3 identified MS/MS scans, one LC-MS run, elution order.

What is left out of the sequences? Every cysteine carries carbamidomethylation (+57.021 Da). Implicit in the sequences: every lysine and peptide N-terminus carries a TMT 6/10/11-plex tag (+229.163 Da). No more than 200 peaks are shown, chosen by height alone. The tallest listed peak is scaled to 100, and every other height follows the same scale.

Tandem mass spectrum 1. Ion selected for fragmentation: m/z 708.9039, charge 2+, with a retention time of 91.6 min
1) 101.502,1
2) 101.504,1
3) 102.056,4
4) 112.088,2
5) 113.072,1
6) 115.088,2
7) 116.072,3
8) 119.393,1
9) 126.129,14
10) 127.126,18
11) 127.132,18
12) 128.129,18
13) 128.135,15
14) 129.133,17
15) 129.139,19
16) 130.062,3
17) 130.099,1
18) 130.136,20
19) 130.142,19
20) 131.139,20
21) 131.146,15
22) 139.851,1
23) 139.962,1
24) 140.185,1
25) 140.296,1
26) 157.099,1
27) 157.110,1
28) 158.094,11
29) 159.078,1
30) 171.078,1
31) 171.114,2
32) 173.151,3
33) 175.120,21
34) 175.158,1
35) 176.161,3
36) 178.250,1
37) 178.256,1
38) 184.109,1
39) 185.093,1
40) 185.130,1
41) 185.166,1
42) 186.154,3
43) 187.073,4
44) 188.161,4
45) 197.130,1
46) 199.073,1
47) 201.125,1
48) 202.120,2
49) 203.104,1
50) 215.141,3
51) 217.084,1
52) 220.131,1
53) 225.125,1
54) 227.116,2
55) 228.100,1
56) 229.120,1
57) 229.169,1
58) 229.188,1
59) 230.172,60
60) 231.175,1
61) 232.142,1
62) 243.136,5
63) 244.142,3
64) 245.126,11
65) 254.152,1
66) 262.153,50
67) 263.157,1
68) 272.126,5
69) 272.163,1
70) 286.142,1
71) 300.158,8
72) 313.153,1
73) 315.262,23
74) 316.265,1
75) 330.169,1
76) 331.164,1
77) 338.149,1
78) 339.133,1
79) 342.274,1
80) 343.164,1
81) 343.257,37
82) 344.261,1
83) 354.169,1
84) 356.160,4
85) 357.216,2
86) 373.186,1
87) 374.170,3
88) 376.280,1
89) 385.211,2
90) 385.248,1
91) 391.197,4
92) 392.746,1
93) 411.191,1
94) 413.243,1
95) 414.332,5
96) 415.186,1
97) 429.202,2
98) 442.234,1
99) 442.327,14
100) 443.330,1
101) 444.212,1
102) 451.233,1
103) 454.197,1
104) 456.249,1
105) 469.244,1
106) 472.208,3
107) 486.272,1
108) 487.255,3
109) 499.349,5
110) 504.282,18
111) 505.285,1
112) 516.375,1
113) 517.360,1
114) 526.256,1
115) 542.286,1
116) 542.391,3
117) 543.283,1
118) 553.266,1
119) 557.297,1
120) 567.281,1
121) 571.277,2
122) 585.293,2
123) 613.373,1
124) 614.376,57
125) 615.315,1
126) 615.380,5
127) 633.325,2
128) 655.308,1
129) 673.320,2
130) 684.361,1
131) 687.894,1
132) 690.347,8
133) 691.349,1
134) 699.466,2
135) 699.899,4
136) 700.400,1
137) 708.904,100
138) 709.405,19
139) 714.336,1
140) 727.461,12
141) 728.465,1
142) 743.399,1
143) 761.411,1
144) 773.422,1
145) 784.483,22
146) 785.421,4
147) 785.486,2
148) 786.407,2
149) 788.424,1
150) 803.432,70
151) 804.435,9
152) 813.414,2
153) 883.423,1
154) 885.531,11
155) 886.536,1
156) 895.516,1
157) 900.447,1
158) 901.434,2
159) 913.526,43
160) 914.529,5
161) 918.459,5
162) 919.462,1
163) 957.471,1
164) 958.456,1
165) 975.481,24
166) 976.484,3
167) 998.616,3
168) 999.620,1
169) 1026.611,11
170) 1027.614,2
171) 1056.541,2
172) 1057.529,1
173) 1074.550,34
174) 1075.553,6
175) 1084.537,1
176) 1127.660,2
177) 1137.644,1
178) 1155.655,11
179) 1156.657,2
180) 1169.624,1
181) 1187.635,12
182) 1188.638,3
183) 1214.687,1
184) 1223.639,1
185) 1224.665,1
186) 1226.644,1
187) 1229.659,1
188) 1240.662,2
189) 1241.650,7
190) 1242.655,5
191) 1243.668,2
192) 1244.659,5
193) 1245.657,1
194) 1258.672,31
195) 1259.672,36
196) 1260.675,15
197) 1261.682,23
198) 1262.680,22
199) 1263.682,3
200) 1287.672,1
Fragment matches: 102.056 immonium E | 112.088 immonium R-NH3 | 126.129 reporter ion | 127.126 reporter ion | 127.132 reporter ion | 128.129 reporter ion | 128.135 reporter ion | 129.133 reporter ion | 129.139 reporter ion | 130.136 reporter ion | 130.142 reporter ion | 131.139 reporter ion | 131.146 reporter ion | 157.099 internal VG | 157.110 y1-H2O | 158.094 y1-NH3 | 159.078 internal GE-CO | 171.114 internal IG | 175.120 y1 | 187.073 internal GE | 199.073 internal ES-H2O | 201.125 internal DI-CO | 215.141 internal EL-CO | 217.084 internal ES | 225.125 internal EL-H2O | 229.120 internal DI | 230.172 tag ion | 231.175 tag ion M+1 | 243.136 internal EL | 244.142 y2-H2O | 245.126 y2-NH3 | 262.153 y2 | 263.157 y2 M+1 | 272.126 internal VGD | 286.142 internal GDI | 300.158 internal IGE | 315.262 a1 | 316.265 a1 M+1 | 330.169 internal LES | 343.164 internal GDIG | 343.257 b1 | 344.261 b1 M+1 | 373.186 y3-H2O | 374.170 y3-NH3 | 385.211 internal VGDI | 391.197 y3 | 413.243 internal IGEL | 414.332 a2 | 415.186 internal DIGE | 429.202 internal GELE | 442.327 b2 | 443.330 b2 M+1 | 486.272 y4-H2O | 487.255 y4-NH3 | 499.349 b3 | 504.282 y4 | 505.285 y4 M+1 | 614.376 b4 | 615.315 y5-H2O | 615.380 b4 M+1 | 633.325 y5 | 673.320 y6-NH3 | 690.347 y6 | 691.349 y6 M+1 | 699.466 a5 | 699.899 p-H2O++ | 700.400 p-H2O++ M+1 | 708.904 p++ | 709.405 p++ M+1 | 727.461 b5 | 728.465 b5 M+1 | 784.483 b6 | 785.421 y7-H2O | 785.486 b6 M+1 | 786.407 y7-NH3 | 803.432 y7 | 804.435 y7 M+1 | 885.531 a7 | 886.536 a7 M+1 | 895.516 b7-H2O | 900.447 y8-H2O | 901.434 y8-NH3 | 913.526 b7 | 914.529 b7 M+1 | 918.459 y8 | 919.462 y8 M+1 | 957.471 y9-H2O | 958.456 y9-NH3 | 975.481 y9 | 976.484 y9 M+1 | 998.616 a8 | 999.620 a8 M+1 | 1026.611 b8 | 1027.614 b8 M+1 | 1056.541 y10-H2O | 1057.529 y10-NH3 | 1074.550 y10 | 1075.553 y10 M+1 | 1127.660 a9 | 1137.644 b9-H2O | 1155.655 b9 | 1156.657 b9 M+1
Best match: LVGDIGELESR
Conf.: 99%
Lower-ranked matches: none in contention
Formula: C58[13C]4H106N15[15N]O21
Monoisotopic mass: 1415.7823 Da
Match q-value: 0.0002

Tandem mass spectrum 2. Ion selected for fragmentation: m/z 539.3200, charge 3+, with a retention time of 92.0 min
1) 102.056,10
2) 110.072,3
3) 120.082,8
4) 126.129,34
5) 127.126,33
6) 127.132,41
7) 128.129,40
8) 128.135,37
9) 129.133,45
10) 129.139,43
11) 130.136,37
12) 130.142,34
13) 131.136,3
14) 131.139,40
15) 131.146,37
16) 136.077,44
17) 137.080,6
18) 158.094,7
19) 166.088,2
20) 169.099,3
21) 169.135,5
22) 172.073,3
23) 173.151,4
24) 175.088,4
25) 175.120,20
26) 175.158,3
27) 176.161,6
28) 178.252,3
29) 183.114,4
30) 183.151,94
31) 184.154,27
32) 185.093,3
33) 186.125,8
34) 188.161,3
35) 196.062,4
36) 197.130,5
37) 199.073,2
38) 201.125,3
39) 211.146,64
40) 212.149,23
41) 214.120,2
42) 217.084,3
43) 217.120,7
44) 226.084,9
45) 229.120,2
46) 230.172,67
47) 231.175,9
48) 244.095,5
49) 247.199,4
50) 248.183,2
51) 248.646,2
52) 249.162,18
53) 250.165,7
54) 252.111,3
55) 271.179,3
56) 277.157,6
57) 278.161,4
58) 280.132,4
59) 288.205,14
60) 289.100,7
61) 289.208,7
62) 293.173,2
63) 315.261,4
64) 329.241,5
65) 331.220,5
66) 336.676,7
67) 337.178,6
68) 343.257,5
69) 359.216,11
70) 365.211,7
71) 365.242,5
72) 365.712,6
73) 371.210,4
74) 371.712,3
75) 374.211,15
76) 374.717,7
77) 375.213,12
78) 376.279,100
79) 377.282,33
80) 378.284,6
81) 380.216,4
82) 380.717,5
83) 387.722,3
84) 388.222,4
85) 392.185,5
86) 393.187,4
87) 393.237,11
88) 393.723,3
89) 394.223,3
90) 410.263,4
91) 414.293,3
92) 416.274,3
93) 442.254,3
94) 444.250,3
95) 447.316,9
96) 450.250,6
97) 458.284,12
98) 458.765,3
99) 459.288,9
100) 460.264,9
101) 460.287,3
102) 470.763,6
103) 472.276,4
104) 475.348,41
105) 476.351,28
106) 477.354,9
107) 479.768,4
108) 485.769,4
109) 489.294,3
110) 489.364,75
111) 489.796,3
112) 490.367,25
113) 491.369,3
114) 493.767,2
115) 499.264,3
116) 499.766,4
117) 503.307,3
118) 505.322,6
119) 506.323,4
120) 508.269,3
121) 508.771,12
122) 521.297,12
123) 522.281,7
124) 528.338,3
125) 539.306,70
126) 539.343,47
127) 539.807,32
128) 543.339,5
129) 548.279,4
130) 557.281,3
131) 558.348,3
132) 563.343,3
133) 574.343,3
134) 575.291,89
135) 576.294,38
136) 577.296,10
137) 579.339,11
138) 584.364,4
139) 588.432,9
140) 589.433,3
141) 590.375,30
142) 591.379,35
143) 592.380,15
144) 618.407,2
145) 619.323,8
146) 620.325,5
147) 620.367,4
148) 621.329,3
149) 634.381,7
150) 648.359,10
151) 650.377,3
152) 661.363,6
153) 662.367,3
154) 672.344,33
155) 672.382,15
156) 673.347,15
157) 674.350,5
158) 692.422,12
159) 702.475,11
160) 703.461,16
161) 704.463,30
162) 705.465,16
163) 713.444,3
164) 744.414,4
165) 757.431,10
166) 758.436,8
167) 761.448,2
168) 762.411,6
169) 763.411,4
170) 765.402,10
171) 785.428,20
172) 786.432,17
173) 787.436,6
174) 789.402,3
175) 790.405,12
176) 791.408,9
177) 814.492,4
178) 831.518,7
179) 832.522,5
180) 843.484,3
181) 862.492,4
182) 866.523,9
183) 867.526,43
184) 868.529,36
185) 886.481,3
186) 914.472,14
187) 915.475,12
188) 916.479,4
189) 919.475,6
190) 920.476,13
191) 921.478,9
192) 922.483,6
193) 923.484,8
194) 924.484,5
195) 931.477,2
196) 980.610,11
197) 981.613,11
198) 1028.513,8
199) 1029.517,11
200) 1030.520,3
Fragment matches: 102.056 immonium E | 126.129 reporter ion | 127.126 reporter ion | 127.132 reporter ion | 128.129 reporter ion | 128.135 reporter ion | 129.133 reporter ion | 129.139 reporter ion | 130.136 reporter ion | 130.142 reporter ion | 131.136 reporter ion | 131.139 reporter ion | 131.146 reporter ion | 230.172 tag ion | 231.175 tag ion M+1 | 331.220 a1 | 359.216 b1 | 376.279 y1 | 377.282 y1 M+1 | 378.284 y1 M+2 | 442.254 b2-H2O | 460.264 b2 | 489.364 y2 | 490.367 y2 M+1 | 491.369 y2 M+2 | 557.281 b3-H2O | 575.291 b3 | 576.294 b3 M+1 | 577.296 b3 M+2 | 588.432 y3 | 589.433 y3 M+1 | 620.367 y9-H2O++ | 672.344 b4 | 673.347 b4 M+1 | 674.350 b4 M+2 | 702.475 y4 | 757.431 a5 | 758.436 a5 M+1 | 785.428 b5 | 786.432 b5 M+1 | 787.436 b5 M+2 | 814.492 y5-NH3 | 831.518 y5 | 832.522 y5 M+1 | 886.481 a6 | 914.472 b6 | 915.475 b6 M+1 | 916.479 b6 M+2 | 1028.513 b7
Best match: ETDPIENVLK
Conf.: 99%
Lower-ranked matches: none in contention
Formula: C66[13C]8H124N14[15N]2O23
Monoisotopic mass: 1614.9234 Da
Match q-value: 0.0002

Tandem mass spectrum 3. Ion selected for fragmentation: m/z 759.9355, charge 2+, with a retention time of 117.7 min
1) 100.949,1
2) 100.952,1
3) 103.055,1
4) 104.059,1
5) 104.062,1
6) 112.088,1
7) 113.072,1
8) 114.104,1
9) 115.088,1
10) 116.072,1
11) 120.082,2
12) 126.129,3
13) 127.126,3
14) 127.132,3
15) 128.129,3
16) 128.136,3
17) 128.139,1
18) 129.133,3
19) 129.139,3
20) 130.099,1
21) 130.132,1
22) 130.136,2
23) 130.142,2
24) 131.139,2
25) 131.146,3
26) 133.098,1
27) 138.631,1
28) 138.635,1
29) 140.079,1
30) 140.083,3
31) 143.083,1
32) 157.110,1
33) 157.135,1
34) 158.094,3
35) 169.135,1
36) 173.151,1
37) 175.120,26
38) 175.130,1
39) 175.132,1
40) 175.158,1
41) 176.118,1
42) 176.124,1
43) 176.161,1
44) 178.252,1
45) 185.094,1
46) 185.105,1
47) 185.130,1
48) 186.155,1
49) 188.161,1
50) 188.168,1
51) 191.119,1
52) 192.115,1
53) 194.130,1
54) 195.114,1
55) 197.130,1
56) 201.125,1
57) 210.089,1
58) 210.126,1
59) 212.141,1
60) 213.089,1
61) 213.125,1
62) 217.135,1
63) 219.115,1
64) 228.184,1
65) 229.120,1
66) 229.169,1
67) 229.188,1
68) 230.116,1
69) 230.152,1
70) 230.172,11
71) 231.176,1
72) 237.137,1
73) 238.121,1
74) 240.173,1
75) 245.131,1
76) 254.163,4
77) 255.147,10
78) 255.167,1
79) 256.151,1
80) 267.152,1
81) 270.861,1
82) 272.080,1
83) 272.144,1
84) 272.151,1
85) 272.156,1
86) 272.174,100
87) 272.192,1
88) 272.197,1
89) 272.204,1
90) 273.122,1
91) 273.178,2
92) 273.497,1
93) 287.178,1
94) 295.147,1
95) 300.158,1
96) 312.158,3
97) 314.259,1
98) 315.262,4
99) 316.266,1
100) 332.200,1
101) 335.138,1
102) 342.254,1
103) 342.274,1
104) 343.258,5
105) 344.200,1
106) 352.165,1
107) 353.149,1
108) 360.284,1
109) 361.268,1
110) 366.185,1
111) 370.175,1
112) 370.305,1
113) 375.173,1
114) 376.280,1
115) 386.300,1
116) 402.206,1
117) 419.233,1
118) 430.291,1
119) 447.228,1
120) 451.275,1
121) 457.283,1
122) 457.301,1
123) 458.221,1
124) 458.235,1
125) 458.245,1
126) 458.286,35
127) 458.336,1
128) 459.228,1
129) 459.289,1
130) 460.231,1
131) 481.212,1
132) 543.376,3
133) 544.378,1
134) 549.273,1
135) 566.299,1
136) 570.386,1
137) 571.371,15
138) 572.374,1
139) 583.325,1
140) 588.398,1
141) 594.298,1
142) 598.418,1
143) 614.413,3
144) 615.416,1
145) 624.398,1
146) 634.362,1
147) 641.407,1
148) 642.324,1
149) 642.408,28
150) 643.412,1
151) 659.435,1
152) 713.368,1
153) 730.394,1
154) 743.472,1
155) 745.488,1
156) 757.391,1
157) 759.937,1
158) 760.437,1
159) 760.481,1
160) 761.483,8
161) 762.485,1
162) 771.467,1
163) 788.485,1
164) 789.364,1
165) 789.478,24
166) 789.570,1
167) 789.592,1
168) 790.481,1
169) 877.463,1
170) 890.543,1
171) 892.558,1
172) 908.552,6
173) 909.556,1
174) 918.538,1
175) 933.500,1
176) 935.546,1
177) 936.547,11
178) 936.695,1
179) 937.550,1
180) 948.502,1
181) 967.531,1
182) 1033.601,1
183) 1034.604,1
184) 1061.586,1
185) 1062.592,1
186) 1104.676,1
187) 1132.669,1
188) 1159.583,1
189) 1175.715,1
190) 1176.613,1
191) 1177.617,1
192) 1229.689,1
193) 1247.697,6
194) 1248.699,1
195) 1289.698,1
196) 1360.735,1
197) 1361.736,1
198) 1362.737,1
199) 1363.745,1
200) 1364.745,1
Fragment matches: 112.088 immonium R-NH3 | 120.082 immonium F | 126.129 reporter ion | 127.126 reporter ion | 127.132 reporter ion | 128.129 reporter ion | 128.136 reporter ion | 128.139 reporter ion | 129.133 reporter ion | 129.139 reporter ion | 130.132 reporter ion | 130.136 reporter ion | 130.142 reporter ion | 131.139 reporter ion | 131.146 reporter ion | 157.110 y1-H2O | 157.135 internal IA-CO | 158.094 y1-NH3 | 169.135 internal PV-CO | 175.120 y1 | 185.094 internal DP-CO | 185.130 internal IA | 191.119 internal AF-CO | 197.130 internal PV | 201.125 internal DI-CO | 213.089 internal DP | 217.135 internal FP-CO | 219.115 internal AF | 229.120 internal DI | 230.172 tag ion | 231.176 tag ion M+1 | 245.131 internal FP | 254.163 y2-H2O | 255.147 y2-NH3 | 255.167 y2-H2O M+1 | 256.151 y2-NH3 M+1 | 267.152 internal FF-CO | 272.174 y2 | 295.147 internal FF | 300.158 internal DIA | 312.158 internal PVD | 315.262 a1 | 316.266 a1 M+1 | 332.200 internal IAF | 343.258 b1 | 344.200 internal FPV | 366.185 internal AFF | 370.175 y3-NH3 | 430.291 a2 | 447.228 internal DIAF | 458.286 b2 | 459.228 internal FPVD | 459.289 b2 M+1 | 460.231 internal FPVD M+1 | 543.376 a3 | 544.378 a3 M+1 | 566.299 y5-NH3 | 571.371 b3 | 572.374 b3 M+1 | 583.325 y5 | 614.413 a4 | 615.416 a4 M+1 | 624.398 b4-H2O | 642.408 b4 | 643.412 b4 M+1 | 713.368 y6-NH3 | 730.394 y6 | 759.937 p++ | 760.437 p++ M+1 | 761.483 a5 | 762.485 a5 M+1 | 771.467 b5-H2O | 789.478 b5 | 790.481 b5 M+1 | 877.463 y7 | 908.552 a6 | 909.556 a6 M+1 | 918.538 b6-H2O | 936.547 b6 | 937.550 b6 M+1 | 948.502 y8 | 1033.601 b7 | 1034.604 b7 M+1 | 1061.586 y9 | 1062.592 y9 M+1 | 1104.676 a8 | 1132.669 b8 | 1159.583 y10-NH3 | 1176.613 y10 | 1177.617 y10 M+1 | 1229.689 b9-H2O | 1247.697 b9 | 1248.699 b9 M+1
Best match: IDIAFFPVDPR
Conf.: 99%
Lower-ranked matches: none in contention
Formula: C70[13C]4H112N15[15N]O18
Monoisotopic mass: 1517.8445 Da
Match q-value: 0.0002

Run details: Organism of origin: Desulfitobacterium hafniense DCB-2. Digestion enzyme: trypsin. These are HCD spectra acquired on Orbitrap Fusion Lumos.